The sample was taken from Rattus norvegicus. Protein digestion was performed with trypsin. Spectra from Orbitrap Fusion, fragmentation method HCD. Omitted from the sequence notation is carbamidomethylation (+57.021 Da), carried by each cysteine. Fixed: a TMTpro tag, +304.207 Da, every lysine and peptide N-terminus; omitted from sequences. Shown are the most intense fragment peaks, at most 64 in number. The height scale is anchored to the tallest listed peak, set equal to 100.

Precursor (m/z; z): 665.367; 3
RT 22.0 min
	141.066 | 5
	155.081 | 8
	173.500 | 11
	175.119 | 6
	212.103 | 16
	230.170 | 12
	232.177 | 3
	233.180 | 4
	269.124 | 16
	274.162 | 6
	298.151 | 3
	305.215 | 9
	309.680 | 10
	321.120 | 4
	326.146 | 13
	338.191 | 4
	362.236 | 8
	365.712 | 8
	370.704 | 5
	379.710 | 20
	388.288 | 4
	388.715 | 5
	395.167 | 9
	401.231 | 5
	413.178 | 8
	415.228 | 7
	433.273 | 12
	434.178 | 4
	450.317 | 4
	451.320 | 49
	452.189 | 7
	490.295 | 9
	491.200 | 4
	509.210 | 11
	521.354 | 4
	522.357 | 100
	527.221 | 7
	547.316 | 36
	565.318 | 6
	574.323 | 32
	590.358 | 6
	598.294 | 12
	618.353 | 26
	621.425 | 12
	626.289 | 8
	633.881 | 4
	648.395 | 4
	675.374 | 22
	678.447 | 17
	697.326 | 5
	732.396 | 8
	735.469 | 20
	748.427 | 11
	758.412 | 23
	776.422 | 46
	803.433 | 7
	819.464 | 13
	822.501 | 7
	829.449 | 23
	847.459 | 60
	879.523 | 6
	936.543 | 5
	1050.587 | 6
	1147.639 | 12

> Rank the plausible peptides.
GAGGAGTAPGGGGSGGVAK (0.99)

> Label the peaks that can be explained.
internal-PG: 155.081
internal-PGG: 212.103
internal-PGGG: 269.124
whole tag: 305.215
internal-PGGGG: 326.146
b1: 362.236
internal-PGGGGS: 413.178
b2: 433.273
y1: 451.320
b3: 490.295
y2: 522.357
b4: 547.316
y11-H2O 2+: 565.318
y11 2+: 574.323
a5: 590.358
b5: 618.353
y3: 621.425
b6: 675.374
y4: 678.447
y5: 735.469
a7: 748.427
b7-H2O: 758.412
b7: 776.422
a8: 819.464
y6: 822.501
b8-H2O: 829.449
b8: 847.459
y7: 879.523
y8: 936.543
y10: 1050.587
y11: 1147.639

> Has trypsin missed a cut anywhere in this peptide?
Zero.

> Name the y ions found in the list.
y1, y2, y3, y4, y5, y6, y7, y8, y10 and y11.